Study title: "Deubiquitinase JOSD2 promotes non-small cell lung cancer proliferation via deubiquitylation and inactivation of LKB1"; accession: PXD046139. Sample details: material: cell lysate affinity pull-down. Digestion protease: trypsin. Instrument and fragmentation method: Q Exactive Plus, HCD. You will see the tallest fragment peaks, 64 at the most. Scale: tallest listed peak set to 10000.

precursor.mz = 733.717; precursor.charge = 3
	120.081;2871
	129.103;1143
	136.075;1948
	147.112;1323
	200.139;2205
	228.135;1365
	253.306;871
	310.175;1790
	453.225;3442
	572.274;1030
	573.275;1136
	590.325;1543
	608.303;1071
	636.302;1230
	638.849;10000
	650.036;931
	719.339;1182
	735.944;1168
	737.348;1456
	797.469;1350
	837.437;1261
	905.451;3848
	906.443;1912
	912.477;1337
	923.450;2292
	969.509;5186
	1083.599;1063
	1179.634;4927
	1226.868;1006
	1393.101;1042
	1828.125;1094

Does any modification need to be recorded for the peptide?
No, there is none to report.

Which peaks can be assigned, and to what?
147.112 (y_1 +K) | 310.175 (y_2 +Y) | 797.469 (y_6) | 912.477 (y_7 +D) | 969.509 (y_8 +G) | 1179.634 (y_10 +PI) | 590.325 (y_10(2+)) | 638.849 (y_11(2+) +P) | 636.302 (b_5) | 737.348 (b_6 +T) | 923.450 (b_8 +VS) | 129.103 (y_1-H2O) | 719.339 (b_6-H2O) | 905.451 (b_8-H2O) | 608.303 (a_5) | 200.139 (internal QV-CO) | 228.135 (internal QV) | 120.081 (imm F) | 136.075 (imm Y)

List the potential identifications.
{"FPDYLTVSPPIGDLQVFYK": "98%"}

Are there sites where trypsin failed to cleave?
Zero missed sites.

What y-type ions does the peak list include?
y1, y2, y6, y7, y8, y10 and y11.